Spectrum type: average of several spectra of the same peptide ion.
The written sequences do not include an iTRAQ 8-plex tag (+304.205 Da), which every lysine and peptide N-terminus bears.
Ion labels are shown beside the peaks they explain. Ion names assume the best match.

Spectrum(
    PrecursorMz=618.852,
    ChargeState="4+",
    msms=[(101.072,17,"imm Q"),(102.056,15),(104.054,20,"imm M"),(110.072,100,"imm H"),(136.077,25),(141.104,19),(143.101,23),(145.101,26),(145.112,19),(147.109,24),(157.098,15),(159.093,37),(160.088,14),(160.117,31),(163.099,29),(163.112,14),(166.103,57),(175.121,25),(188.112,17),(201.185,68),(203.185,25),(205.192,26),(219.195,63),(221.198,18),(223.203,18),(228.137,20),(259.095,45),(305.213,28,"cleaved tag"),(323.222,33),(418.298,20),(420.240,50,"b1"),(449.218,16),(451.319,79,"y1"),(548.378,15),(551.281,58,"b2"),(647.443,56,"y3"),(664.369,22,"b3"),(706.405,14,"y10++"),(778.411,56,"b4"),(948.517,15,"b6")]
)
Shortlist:
#1 N(+0.98)MINVALNNGTLQHPVK | 99%
PTMs: deamidation on N1
Molecular formula: C94[13C]14H182N30[15N]2O31S
Calculated mass: 2471.3780 Da
Intensity explained: 40%
Bond coverage: 8 of 16
Residues the ladder does not order: V5-A6, N8-H14, P15-V16

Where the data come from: Sample species: Escherichia coli. Fragmentation | HCD.